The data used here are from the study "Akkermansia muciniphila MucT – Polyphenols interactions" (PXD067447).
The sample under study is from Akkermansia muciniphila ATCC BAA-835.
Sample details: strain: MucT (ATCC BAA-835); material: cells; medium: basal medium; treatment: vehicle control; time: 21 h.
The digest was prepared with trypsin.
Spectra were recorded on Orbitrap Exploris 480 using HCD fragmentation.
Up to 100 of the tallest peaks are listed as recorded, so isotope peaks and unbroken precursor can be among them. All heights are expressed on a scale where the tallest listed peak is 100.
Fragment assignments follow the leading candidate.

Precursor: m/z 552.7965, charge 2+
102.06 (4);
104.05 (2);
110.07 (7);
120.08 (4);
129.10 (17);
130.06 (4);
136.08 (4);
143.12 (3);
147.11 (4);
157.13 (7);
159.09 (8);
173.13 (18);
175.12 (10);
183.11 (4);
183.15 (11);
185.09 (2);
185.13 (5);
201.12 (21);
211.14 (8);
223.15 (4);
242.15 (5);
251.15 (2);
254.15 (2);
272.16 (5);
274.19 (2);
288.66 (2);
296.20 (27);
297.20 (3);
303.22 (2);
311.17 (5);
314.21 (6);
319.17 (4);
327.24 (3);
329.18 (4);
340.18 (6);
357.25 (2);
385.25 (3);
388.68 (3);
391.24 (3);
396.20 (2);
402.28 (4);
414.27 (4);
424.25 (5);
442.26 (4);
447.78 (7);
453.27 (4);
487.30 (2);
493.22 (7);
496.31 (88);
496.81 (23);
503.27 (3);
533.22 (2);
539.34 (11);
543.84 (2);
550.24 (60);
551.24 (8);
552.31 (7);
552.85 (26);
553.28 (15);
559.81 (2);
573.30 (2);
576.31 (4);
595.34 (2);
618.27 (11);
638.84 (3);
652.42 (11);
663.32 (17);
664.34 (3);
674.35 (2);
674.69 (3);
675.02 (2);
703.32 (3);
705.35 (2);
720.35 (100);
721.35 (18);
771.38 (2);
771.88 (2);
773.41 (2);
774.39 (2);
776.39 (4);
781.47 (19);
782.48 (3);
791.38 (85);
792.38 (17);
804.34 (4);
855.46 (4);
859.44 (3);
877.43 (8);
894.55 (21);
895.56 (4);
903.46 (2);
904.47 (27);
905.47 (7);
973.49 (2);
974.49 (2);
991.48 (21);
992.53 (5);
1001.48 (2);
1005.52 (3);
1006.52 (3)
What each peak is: 175.12: y(1) | 319.17: y(3) | 493.22: y(4) | 550.24: y(5) | 663.32: y(6) | 720.35: y(7) | 791.38: y(8) | 396.20: y(8)^2+ | 904.47: y(9) | 201.12: b(2) | 314.21: b(3) | 385.25: b(4) | 442.26: b(5) | 533.22: y(5)-17 | 703.32: y(7)-17 | 973.49: y(10)-18 | 183.11: b(2)-18 | 296.20: b(3)-18 | 424.25: b(5)-18 | 173.13: a(2) | 357.25: a(4) | 414.27: a(5) | 157.13: internal LA-28 | 185.13: internal LA | 272.16: internal SLA | 329.18: internal SLAG | 297.20: b(3)-18 13C | 551.24: y(5) 13C | 721.35: y(7) 13C | 792.38: y(8) 13C | 905.47: y(9) 13C | 974.49: y(10)-18 13C
Best hit: LSLAGIGC(pam)GSR
Probability correct: 0.90
Alternatives: n/a
Elemental formula: C45H81N15O15S
Bond coverage: 8 of 10
Source protein: Oxidoreductase domain protein (Amuc_2166, B2UPU5)
Order not shown by the fragments: L1-S2, G9-S10